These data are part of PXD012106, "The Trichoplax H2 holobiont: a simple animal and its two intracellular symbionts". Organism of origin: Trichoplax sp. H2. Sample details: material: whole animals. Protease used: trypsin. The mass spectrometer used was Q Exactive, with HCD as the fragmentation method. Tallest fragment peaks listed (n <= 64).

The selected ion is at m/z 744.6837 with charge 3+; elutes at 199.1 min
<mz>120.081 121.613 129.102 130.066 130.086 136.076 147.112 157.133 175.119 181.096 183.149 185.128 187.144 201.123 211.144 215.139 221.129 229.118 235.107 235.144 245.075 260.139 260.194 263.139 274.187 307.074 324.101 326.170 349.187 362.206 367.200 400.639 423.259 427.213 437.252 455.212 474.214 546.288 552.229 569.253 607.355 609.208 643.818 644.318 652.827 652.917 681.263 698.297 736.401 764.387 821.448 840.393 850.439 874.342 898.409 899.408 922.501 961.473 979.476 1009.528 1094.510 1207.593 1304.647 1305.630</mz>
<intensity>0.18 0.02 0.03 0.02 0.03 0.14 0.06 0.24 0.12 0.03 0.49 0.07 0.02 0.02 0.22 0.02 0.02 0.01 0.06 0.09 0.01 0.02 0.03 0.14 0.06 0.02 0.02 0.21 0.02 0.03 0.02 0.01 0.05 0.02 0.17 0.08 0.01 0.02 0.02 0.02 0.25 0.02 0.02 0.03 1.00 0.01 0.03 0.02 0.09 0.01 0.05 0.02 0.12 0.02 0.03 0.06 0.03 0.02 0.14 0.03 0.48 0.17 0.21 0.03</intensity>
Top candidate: YC[Carbamidomethyl]GNNPPATFTSTGNNLYIK (90%)
Modifications: carbamidomethylation on C2
Molecular formula: C98H146N26O32S
Monoisotopic mass: 2231.0317 Da
Error: -1.1 ppm
Protein match: Cubilin (TRIADDRAFT_53561, B3RPJ1)
Protein positions: 765-784
Order taken from the database: Y1-C2, G3-N5, P6-A8, T9-T11, G14-L17
Interpreted peaks:
147.112	y1
260.194	y2
423.259	y3
821.448	y7
922.501	y8
1009.528	y9
324.101	b2
609.208	b5
874.342	b8
129.102	y1-H2O
130.086	y1-NH3
120.081	F immonium
136.076	Y immonium